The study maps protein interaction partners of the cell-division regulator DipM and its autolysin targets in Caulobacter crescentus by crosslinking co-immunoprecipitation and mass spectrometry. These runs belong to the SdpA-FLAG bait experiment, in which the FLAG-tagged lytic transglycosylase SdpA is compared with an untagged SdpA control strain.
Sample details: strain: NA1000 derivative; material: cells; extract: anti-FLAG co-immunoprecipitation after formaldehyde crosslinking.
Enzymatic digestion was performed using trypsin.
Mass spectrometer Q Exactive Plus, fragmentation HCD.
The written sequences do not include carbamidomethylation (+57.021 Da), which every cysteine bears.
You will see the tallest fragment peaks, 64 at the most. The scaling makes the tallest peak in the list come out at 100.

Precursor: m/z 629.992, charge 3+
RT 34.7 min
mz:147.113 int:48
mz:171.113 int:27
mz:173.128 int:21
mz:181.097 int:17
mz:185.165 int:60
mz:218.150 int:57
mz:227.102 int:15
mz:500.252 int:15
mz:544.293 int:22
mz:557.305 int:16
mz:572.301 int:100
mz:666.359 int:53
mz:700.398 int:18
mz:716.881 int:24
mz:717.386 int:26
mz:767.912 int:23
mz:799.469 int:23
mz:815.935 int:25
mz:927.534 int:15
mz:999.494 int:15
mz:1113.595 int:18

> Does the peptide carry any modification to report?
None to report.

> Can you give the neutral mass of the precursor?
Neutral mass = 3 × (m/z − 1.00728) = 1886.954 Da.

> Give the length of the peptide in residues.
The peptide has 18 residues.

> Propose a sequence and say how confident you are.
AGEPTTFAWQVKPGAEAK (99%)

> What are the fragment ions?
147.113 = y1+, 218.150 = y2+, 227.102 = internal EP, 544.293 = y15+++, 557.305 = y10++, 572.301 = y6+, 666.359 = y12++, 700.398 = y7+, 716.881 = y13++, 717.386 = y13++ M+1, 799.469 = y8+, 815.935 = y15++, 927.534 = y9+, 1113.595 = y10+